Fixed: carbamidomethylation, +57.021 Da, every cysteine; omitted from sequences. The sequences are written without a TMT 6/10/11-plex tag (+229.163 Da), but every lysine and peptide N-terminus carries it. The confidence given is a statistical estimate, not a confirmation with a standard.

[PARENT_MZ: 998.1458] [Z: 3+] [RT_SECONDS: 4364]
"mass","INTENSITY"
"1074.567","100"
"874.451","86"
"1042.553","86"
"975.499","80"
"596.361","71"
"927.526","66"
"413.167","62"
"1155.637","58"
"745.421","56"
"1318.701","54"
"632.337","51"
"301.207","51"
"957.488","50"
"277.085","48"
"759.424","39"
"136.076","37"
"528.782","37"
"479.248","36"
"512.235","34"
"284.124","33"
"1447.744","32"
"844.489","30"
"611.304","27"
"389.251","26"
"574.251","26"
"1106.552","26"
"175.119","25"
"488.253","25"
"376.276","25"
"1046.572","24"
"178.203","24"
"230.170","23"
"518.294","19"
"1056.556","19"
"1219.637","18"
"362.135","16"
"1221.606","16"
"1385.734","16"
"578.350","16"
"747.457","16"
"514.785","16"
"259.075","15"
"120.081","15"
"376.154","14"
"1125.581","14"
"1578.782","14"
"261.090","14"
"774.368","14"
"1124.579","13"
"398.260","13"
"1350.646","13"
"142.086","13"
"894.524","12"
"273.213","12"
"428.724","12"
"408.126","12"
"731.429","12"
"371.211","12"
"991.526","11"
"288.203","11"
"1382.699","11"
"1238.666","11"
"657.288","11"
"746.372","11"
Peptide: APPTYDTVM(ox)EMEYLDM(ox)VLNETLR, confident, 99%
Monoisotopic mass: 2991.4118 Da
Explained intensity: 74%
Observed mass: 2991.416 Da
Annotation: y1 +R (175.119) | y2 +L (288.203) | y3 +T (389.251) | y4 +E (518.294) | y5 +N (632.337) | y6 +L (745.421) | y7 +V (844.489) | y8 +M(ox) (991.526) | y9 +D (1106.552) | y10 +L (1219.637) | y11 +Y (1382.699) | b1 +A (301.207) | b2 +P (398.260) | b4 +PT (596.361) | b5 +Y (759.424) | b6 +D (874.451) | b7 +T (975.499) | b8 +V (1074.567) | b9 +M(ox) (1221.606) | b10 +E (1350.646) | y8-CH4SO (927.526) | y9-CH4SO (1042.553) | y10-CH4SO (1155.637) | y11-CH4SO (1318.701) | y12-CH4SO (1447.744) | y13-CH4SO (1578.782) | b4-H2O (578.350) | b7-H2O (957.488) | b8-H2O (1056.556) | a1 (273.213) | a5 (731.429) | a8 (1046.572) | internal M(ox)E-H2O (259.075) | internal EM (261.090) | internal M(ox)E (277.085) | internal DM(ox)V (362.135) | internal VM(ox)E (376.154) | internal M(ox)EM (408.126) | internal PPTYD (574.251) | imm Y (136.076) | intact tag (230.170)

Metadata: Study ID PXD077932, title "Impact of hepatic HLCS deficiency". The origin of the sample is Mus musculus. The sample: run type: fraction series; material: liver; genotype: Hlcs floxed; time: 24 h fasted; tmt mix: eGFP-injected control and iCre-injected Hlcs liver knockout; fraction: 1. The sample was digested using trypsin. The spectra come from Orbitrap Fusion Lumos, and fragmentation was by HCD.